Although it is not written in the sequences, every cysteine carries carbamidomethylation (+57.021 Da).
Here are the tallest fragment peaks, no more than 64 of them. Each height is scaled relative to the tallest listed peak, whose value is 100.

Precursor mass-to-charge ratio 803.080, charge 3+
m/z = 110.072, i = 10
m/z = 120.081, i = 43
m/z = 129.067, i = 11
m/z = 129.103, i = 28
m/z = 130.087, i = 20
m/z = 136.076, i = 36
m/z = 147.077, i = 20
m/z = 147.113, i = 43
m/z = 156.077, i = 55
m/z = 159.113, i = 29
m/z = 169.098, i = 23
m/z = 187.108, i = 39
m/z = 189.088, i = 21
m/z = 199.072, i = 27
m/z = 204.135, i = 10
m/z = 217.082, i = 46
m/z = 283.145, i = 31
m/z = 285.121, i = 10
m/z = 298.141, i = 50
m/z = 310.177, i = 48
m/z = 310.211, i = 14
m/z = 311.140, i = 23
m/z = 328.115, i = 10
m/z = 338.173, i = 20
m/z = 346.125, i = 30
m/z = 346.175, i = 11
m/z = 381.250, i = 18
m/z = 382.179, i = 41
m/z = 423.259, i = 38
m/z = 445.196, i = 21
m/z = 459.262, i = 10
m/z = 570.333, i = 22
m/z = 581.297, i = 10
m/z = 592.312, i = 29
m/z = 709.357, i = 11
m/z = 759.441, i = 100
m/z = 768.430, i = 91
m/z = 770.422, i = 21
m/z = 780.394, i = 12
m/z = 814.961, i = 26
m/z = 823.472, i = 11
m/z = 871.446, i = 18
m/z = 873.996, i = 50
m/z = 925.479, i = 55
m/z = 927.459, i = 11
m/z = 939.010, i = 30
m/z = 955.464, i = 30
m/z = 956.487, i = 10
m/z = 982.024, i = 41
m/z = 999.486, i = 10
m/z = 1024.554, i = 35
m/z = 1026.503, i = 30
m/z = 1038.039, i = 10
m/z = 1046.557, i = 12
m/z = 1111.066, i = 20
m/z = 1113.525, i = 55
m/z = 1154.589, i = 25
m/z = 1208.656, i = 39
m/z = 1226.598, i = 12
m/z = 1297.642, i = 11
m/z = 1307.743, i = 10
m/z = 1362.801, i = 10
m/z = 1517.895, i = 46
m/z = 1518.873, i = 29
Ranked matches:
1) VSEESETQPLVALVGNKIDLEH: 0.90
Molecular formula: C104H171N27O38 | Monoisotopic mass: 2406.2278 Da | Bond coverage: 13 of 21 | Species: Homo sapiens | Stretches of unproven order: S5-E6, P9-L10, A12-L13, G15-L20
Assignments: 110.07 -> immonium H | 156.08 -> y(1)+ | 159.11 -> a(2)+ | 169.10 -> b(2)-H2O+ | 187.11 -> b(2)+ | 189.09 -> int SE-CO | 199.07 -> int SE-H2O | 217.08 -> int SE | 285.12 -> y(2)+ | 298.14 -> b(3)-H2O+ | 328.12 -> int SEE-H2O | 346.13 -> int SEE | 381.25 -> int PLVA | 445.20 -> b(4)+ | 759.44 -> y(14)++ | 814.96 -> y(15)-NH3++ | 823.47 -> y(15)++ | 874.00 -> y(16)++ | 925.48 -> y(8)+ | 939.01 -> b(18)-H2O++ | 982.02 -> y(18)++ | 1024.55 -> y(9)+ | 1038.04 -> y(19)-NH3++ | 1046.56 -> y(19)++ | 1111.07 -> y(20)++ | 1154.59 -> y(21)++ | 1208.66 -> y(11)+ | 1307.74 -> y(12)+ | 1517.90 -> y(14)+

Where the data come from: Sample source (organism): Homo sapiens. Precursors were fragmented using HCD.